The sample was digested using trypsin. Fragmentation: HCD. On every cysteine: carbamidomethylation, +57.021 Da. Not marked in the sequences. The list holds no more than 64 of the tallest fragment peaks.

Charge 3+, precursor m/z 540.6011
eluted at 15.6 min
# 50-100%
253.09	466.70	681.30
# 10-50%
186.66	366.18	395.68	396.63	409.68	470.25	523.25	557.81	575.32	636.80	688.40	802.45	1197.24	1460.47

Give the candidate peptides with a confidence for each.
HDISNNHNIINNSK
Conf.: confident

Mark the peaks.
y5 575.32; y6 688.40; y7 802.45; y8^2+ 470.25; b2 253.09; b3 366.18; b6 681.30; b7^2+ 409.68; b8^2+ 466.70; b9^2+ 523.25; b11^2+ 636.80

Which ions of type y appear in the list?
y5, y6, y7 and y8.

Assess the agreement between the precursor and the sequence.
Compared with the calculated m/z (540.6010), the error amounts to +0.2 ppm.

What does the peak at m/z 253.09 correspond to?
m/z 253.09: b2, the first 2 residues (HD), charge 1+.